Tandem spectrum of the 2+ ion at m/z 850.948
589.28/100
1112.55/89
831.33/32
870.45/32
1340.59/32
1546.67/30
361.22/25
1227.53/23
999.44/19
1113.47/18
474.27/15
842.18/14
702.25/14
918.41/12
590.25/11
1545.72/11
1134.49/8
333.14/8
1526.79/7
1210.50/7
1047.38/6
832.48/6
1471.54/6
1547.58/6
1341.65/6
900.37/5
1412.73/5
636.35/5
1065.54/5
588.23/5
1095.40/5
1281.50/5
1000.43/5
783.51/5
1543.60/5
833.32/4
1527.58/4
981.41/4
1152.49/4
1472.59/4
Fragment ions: b3+ = 589.28 | y9+ = 1112.55 | b5+ = 831.33 | y7+ = 870.45 | y11+ = 1340.59 | b1+ = 361.22 | y10+ = 1227.53 | y8+ = 999.44 | y9+ isotope = 1113.47 | b2+ = 474.27 | precursor-H2O++ = 842.18 | b4+ = 702.25 | b6+ = 918.41 | b3+ isotope = 590.25 | b8-H2O+ = 1134.49 | a1+ = 333.14 | b11+ = 1526.79 | y10-NH3+ = 1210.50 | b7-H2O+ = 1047.38 | b5+ isotope = 832.48 | y11+ isotope = 1341.65 | b6-H2O+ = 900.37 | b10+ = 1412.73 | y5+ = 636.35 | b7+ = 1065.54 | b9-H2O+ = 1281.50 | y8+ isotope = 1000.43 | y6+ = 783.51 | y8-H2O+ = 981.41 | b8+ = 1152.49
Possible sequences: {"(+229.16)-MLDIESFSFLNR": 0.99}
Share of listed intensity explained: 87%; Protein: RuvB-like 2 (RUVBL2, Q9Y230); Residues: 303-314; Precursor neutral mass: 1699.881 Da; Peptide ends: one end was not made by the enzyme; Order taken from the database: F9-L10

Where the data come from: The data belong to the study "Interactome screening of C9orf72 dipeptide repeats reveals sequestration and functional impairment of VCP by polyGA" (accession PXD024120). Origin (species): Homo sapiens. The sample: strain: HEK293T; material: cells; extract: streptavidin pull-down of biotinylated proteins; mixed conditions: BioID2 alone, BioID2-polyGP, -polyGA, -polyPA, -polyGR, -polyPR, pools. Proteolytic enzyme: trypsin. Instrument used: Orbitrap Fusion Lumos. Fragmentation used: CID. The fragment scans are low resolution (about ±0.5 m/z).